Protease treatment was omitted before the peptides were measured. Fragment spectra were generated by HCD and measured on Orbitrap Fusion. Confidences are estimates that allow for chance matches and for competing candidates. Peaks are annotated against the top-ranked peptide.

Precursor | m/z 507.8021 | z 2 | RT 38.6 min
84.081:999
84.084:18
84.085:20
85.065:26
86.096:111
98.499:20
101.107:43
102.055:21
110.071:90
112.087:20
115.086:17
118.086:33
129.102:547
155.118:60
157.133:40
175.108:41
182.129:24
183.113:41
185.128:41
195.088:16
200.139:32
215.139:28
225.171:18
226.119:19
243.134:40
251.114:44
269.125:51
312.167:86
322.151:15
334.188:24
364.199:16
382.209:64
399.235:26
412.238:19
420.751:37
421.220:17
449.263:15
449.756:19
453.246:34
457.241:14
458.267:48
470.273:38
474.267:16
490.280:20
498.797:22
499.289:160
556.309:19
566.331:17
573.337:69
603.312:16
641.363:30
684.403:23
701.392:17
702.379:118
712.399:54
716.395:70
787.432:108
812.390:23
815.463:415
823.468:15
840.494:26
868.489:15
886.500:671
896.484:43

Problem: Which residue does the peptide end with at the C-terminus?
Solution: Residue: valine (V).

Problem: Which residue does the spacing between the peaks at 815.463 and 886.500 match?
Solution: With a residue mass of 71.037, alanine (A) matches the gap of 71.037.

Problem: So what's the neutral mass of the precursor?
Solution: Neutral mass: 1013.590 Da; formula: (m/z − 1.00728) × 2.

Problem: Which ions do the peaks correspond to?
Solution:
84.081  immonium K-NH3
886.500  y8
815.463  y7
499.289  parent-NH3^2
702.379  y6
86.096  immonium L/I
573.337  y5
101.107  a1
183.113  b2-NH3
175.108  y2
470.273  internal-ALER
420.751  b7^2
118.086  y1
200.139  b2
840.494  b7
399.235  internal-LER
182.129  b2-H2O
498.797  parent-H2O^2
102.055  immonium E
112.087  immonium R-NH3
556.309  y5-NH3
412.238  b7-NH3^2
823.468  b7-NH3
449.263  b8^2
868.489  y8-H2O

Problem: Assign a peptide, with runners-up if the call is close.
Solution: KALERLEGV
Reliability: 0.99

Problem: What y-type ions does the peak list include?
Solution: y1, y2, y5, y6, y7 and y8.

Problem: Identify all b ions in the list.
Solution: b2, b7 and b8.